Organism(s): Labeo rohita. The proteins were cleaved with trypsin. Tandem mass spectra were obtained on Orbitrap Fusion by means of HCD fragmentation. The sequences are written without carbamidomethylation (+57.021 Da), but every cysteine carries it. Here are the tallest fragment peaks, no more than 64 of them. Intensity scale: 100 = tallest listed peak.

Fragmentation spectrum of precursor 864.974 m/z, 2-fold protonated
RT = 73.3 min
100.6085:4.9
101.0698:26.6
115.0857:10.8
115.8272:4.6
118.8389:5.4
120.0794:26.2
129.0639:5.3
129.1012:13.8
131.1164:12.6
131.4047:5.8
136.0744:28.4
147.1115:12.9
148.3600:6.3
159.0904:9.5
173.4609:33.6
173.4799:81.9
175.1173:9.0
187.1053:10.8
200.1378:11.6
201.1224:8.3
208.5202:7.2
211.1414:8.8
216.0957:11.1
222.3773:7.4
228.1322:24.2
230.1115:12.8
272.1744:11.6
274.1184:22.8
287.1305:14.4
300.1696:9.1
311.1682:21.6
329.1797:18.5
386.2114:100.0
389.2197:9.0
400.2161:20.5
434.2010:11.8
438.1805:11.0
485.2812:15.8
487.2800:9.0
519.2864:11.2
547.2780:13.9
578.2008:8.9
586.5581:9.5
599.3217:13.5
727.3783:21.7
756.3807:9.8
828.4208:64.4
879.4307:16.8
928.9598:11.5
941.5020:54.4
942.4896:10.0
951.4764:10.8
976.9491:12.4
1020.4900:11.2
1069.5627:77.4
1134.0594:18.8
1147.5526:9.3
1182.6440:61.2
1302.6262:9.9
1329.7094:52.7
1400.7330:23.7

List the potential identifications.
1. LSQAFLQLTQNVPNR [almost certain, 99%]

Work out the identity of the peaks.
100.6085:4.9 ?
101.0698:26.6 imm. Q
115.0857:10.8 ?
115.8272:4.6 ?
118.8389:5.4 ?
120.0794:26.2 imm. F
129.0639:5.3 ?
129.1012:13.8 ?
131.1164:12.6 ?
131.4047:5.8 ?
136.0744:28.4 ?
147.1115:12.9 ?
148.3600:6.3 ?
159.0904:9.5 ?
173.4609:33.6 ?
173.4799:81.9 ?
175.1173:9.0 y1
187.1053:10.8 ?
200.1378:11.6 ?
201.1224:8.3 b2
208.5202:7.2 ?
211.1414:8.8 ?
216.0957:11.1 SQ internal
222.3773:7.4 ?
228.1322:24.2 ?
230.1115:12.8 TQ internal
272.1744:11.6 ?
274.1184:22.8 ?
287.1305:14.4 SQA internal
300.1696:9.1 ?
311.1682:21.6 b3-H2O
329.1797:18.5 b3
386.2114:100.0 y3
389.2197:9.0 ?
400.2161:20.5 b4
434.2010:11.8 SQAF internal
438.1805:11.0 ?
485.2812:15.8 y4
487.2800:9.0 ?
519.2864:11.2 a5
547.2780:13.9 b5
578.2008:8.9 ?
586.5581:9.5 ?
599.3217:13.5 y5
727.3783:21.7 y6
756.3807:9.8 y13-NH3^2
828.4208:64.4 y7
879.4307:16.8 ?
928.9598:11.5 ?
941.5020:54.4 y8
942.4896:10.0 ?
951.4764:10.8 ?
976.9491:12.4 ?
1020.4900:11.2 ?
1069.5627:77.4 y9
1134.0594:18.8 ?
1147.5526:9.3 ?
1182.6440:61.2 y10
1302.6262:9.9 ?
1329.7094:52.7 y11
1400.7330:23.7 y12